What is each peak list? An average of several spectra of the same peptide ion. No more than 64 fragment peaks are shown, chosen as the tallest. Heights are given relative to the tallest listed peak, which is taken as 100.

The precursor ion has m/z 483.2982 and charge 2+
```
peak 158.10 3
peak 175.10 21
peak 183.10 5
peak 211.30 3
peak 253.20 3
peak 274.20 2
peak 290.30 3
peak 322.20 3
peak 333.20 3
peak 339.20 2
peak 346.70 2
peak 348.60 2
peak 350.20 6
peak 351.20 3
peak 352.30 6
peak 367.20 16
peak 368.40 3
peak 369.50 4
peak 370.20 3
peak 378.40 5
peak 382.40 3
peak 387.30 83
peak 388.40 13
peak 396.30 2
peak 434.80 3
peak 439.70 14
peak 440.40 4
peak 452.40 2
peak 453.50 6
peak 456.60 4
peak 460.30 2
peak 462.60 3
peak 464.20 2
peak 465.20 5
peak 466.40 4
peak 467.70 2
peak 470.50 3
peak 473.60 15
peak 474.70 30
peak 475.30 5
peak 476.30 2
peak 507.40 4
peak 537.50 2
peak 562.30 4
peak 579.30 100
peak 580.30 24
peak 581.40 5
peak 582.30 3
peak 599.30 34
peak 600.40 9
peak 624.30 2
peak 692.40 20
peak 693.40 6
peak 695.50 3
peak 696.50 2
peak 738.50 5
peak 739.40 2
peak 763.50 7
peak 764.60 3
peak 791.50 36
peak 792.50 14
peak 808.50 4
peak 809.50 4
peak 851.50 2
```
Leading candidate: PIRPDLVR
How sure: secure, 99%
Also possible: none found
Modifications: none; Formula: C43H76N14O11; Matched intensity: 76%; Residues whose order the peaks leave open: I2-R3
Fragment assignments: 175.10 = y1 | 274.20 = y2 | 387.30 = y3 | 599.30 = y5 | 434.80 = y7++ | 367.20 = b3 | 464.20 = b4 | 579.30 = b5 | 692.40 = b6 | 791.50 = b7 | 158.10 = y1-NH3 | 370.20 = y3-NH3 | 738.50 = y6-NH3 | 851.50 = y7-NH3 | 350.20 = b3-NH3 | 562.30 = b5-NH3 | 183.10 = a2 | 339.20 = a3 | 763.50 = a7 | 474.70 = parent-H2O++ | 368.40 = b3 M+1 | 388.40 = y3 M+1 | 580.30 = b5 M+1 | 600.40 = y5 M+1 | 693.40 = b6 M+1 | 739.40 = y6-NH3 M+1 | 792.50 = b7 M+1

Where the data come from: The sample was taken from Schizosaccharomyces pombe. The method of fragmentation was CID. Fragment masses are of low resolution, good to about 0.5 m/z.